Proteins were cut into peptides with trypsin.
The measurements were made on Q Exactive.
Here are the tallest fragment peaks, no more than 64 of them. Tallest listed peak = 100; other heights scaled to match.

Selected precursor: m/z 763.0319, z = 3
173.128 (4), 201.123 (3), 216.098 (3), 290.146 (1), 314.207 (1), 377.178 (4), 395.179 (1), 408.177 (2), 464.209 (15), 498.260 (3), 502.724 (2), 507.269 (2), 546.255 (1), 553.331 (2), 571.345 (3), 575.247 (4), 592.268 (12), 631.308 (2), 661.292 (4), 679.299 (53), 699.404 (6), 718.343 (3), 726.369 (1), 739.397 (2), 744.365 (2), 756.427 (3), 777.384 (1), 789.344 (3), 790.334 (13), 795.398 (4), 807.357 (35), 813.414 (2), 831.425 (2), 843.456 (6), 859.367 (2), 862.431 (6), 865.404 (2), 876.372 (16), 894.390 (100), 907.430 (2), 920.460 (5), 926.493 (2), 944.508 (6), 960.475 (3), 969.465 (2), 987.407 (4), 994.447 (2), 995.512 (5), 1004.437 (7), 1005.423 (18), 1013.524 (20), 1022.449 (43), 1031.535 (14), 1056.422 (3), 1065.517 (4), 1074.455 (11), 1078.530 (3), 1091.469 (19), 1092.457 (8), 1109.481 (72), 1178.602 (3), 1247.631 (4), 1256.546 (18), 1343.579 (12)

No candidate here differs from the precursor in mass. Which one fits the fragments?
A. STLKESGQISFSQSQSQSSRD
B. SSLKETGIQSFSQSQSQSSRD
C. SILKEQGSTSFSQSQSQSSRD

Best fit: C
Matches (b and y ions) = 15 for A, 14 for B and 20 for C.

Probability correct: 0.99
Fragment matches: 173.128 a2; 201.123 b2; 216.098 internal SQ; 290.146 y2; 314.207 b3; 377.178 y3; 395.179 y7-H2O^2; 464.209 y4; 502.724 y9-H2O^2; 507.269 b10-H2O^2; 553.331 b5-H2O; 571.345 b5; 575.247 y5-NH3; 592.268 y5; 661.292 y6-H2O; 679.299 y6; 699.404 b6; 739.397 b7-NH3; 756.427 b7; 789.344 y7-H2O; 790.334 y7-NH3; 807.357 y7; 843.456 b8; 876.372 y8-H2O; 894.390 y8; 926.493 b9-H2O; 944.508 b9; 1004.437 y9-H2O; 1005.423 y9-NH3; 1013.524 b10-H2O; 1022.449 y9; 1031.535 b10; 1091.469 y10-H2O; 1092.457 y10-NH3; 1109.481 y10; 1178.602 b11; 1247.631 b12-H2O; 1256.546 y11; 1343.579 y12